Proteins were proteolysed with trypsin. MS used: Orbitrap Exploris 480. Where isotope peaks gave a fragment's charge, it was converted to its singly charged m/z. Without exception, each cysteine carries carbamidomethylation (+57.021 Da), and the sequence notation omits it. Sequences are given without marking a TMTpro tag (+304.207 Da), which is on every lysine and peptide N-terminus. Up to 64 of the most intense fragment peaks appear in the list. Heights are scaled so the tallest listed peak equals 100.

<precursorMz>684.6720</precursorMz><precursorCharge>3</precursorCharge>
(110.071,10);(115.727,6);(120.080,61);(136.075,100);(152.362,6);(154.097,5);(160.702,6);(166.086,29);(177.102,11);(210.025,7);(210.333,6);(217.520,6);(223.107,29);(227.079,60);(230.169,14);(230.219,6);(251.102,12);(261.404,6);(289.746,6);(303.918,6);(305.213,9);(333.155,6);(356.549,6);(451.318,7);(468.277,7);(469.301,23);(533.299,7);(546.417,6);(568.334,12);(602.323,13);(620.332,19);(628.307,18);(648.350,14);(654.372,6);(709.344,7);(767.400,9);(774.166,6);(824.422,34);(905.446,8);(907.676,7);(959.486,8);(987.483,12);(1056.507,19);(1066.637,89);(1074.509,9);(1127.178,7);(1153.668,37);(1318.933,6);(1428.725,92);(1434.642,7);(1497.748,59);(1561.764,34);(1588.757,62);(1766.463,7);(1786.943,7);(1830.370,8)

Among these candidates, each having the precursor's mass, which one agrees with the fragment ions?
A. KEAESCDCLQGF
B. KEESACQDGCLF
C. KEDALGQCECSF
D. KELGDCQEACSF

Candidate A: KEAESCDCLQGF. Compare the matched b and y ions: 7 for A, 2 for B, 1 for C and 1 for D.

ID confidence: 0.99
Peak identities:
120.08 imm. F
166.09 y1
223.11 y2
305.21 tag ion
333.16 y3-H2O
469.30 b3++
568.33 b5-H2O++
648.35 b6-H2O++
1066.64 b4
1153.67 b5
1428.73 b7
1588.76 b8